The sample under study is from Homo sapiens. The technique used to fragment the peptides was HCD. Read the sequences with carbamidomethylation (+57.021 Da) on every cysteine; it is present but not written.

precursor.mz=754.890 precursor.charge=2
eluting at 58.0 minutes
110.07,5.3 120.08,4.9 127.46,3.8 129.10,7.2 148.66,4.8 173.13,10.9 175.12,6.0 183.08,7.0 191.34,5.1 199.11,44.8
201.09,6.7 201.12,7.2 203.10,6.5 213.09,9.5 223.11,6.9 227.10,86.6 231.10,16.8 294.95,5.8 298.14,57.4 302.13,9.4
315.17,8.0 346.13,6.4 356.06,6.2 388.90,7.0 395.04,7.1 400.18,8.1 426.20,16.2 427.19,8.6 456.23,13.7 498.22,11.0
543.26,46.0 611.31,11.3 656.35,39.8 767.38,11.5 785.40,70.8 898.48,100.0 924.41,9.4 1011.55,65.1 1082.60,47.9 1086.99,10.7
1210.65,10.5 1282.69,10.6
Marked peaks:
| m/z | ion |
|---|---|
| 175.12 | y(1) +R |
| 456.23 | y(4) +GHS |
| 543.26 | y(5) +S |
| 656.35 | y(6) +I |
| 785.40 | y(7) +E |
| 898.48 | y(8) +L |
| 1011.55 | y(9) +L |
| 1082.60 | y(10) +A |
| 1282.69 | y(12) +AQ[Deamidated] |
| 227.10 | b(2) +PE |
| 298.14 | b(3) +A |
| 427.19 | b(4) +Q[Deamidated] |
| 498.22 | b(5) +A |
| 611.31 | b(6) +L |
| 767.38 | y(7)-H2O |
| 199.11 | a(2) |
| 173.13 | int(IS-CO) |
| 183.08 | int(EA-H2O) |
| 201.09 | int(EA) |
| 201.12 | int(IS) |
| 110.07 | immonium H |
Best hit: PEAQ[Deamidated]ALLEISGHSR
Posterior probability: 0.98
Modified residues: deamidation on Q4
Chemical formula: C64H105N19O23
Calculated mass: 1507.7631 Da
Matched intensity: 80%
Cleavages seen: 10 of 13
Residues the ladder does not order: P1-E2, G11-S13